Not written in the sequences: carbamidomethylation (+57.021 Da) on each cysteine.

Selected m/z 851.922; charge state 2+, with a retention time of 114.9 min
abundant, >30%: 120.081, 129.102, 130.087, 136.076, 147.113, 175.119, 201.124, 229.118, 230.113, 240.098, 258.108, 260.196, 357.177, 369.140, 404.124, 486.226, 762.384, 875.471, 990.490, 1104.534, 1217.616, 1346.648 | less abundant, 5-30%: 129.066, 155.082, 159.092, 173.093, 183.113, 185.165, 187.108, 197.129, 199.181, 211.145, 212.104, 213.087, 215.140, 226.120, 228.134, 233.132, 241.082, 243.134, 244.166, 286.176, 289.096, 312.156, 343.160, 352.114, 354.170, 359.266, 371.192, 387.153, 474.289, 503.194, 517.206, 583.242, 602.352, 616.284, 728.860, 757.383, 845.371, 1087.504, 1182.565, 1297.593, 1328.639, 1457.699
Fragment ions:
129.102 y1-H2O
130.087 y1-NH3
147.113 y1
201.124 a2
215.140 int. EL-CO
228.134 int. LN
229.118 b2
230.113 int. EQ-CO
240.098 int. EQ-H2O
243.134 int. EL
258.108 int. EQ
260.196 y2
289.096 int. CQ
343.160 int. LND
357.177 b3
359.266 y3
369.140 int. EQE-H2O
371.192 int. QEL
387.153 int. EQE
404.124 int. CQD
474.289 y4
486.226 b4
503.194 int. NDIC
517.206 int. DICQ
602.352 y5
728.860 y12-H2O^2
762.384 y6
875.471 y7
990.490 y8
1087.504 y9-NH3
1104.534 y9
1217.616 y10
1328.639 y11-H2O
1346.648 y11
1457.699 y12-NH3
Candidate peptides:
1. VEQELNDICQDVLK (confidence 0.99)
Mods: only the fixed ones; Elemental formula: C71H119N19O27S; Calculated monoisotopic mass: 1701.8244 Da; Explained intensity: 71%; Bond coverage: 12 of 13; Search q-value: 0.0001; Source protein: 14-3-3-like protein 1 (par-5, P41932); Position in protein: 88-101; Taxon: Caenorhabditis elegans; Neutral mass: 1701.829 Da

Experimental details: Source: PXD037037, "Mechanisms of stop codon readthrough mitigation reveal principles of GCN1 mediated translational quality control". Species listed for the study: Caenorhabditis elegans and Homo sapiens. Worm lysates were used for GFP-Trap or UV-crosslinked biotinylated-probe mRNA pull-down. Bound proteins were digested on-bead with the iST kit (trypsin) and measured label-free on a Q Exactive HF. The proteins were cleaved with trypsin. Recorded with HCD fragmentation (instrument: Q Exactive HF).